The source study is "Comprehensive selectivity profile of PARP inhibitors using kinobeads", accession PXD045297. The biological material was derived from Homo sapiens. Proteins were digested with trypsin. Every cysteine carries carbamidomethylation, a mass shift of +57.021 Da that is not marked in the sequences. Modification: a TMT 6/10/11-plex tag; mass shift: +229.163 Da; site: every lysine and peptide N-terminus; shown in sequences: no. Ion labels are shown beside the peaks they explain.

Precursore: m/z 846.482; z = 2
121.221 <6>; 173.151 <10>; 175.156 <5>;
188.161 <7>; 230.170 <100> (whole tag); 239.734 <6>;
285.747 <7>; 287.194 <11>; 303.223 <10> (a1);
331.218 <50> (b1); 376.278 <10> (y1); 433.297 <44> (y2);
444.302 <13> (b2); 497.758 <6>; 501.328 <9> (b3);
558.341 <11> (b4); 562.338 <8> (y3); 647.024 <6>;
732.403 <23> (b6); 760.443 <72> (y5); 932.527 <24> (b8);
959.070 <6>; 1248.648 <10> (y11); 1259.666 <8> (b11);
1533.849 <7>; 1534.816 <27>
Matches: {"TLGGSSLSPTEGK": "firm, 99%"}
Mods: only the fixed ones; Elemental formula: C67[13C]8H128N16[15N]2O25; Matched intensity: 79%; Protein: High affinity nerve growth factor receptor (NTRK1, P04629); Protein positions: 470-482; Specificity: one end was not made by the enzyme; Residues the ladder does not order: L7-S8, P9-T10